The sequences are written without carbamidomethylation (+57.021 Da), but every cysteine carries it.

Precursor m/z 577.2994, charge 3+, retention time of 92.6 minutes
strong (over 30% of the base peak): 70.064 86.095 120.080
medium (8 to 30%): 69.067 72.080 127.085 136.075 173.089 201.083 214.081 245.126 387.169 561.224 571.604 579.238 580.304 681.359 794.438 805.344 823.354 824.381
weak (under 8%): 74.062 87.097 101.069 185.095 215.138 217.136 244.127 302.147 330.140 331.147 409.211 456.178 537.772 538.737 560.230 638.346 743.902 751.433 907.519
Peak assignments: Imm-P 70.064 | Imm-L/I 86.095 | Imm-L/I M+1 87.097 | Imm-F 120.080 | a2 173.089 | internal-LT 215.138 | y2-H2O 244.127 | internal-PF 245.126 | b3-H2O 330.140 | b4-H2O 387.169 | y3 409.211 | b6-H2O 561.224 | b6 579.238 | y4 580.304 | y5 681.359 | y6 794.438 | b8-H2O 805.344 | b8 823.354 | y7 907.519
Candidate: EAFGSSPFILTK[Carbamyl]FDK (0.40); anything else (0.60)
Neutral mass: 1728.876 Da

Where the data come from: The sample was sourced from Haloferax mediterranei ATCC 33500. Sample details: strain: R-4 (ATCC 33500); material: membrane fraction (detergent micelles); genotype: wild type; treatment: anaerobic with 50 mM nitrate (denitrifying); time: 6 days anaerobic incubation; medium: 20% salt water with 0.5% yeast extract; extract: Triton X-100 solubilised membrane proteins; method: reversed-phase peptide LC, positive ESI QTOF, Auto MS/MS. The peptides come from proteins digested with trypsin. Acquired with CID fragmentation.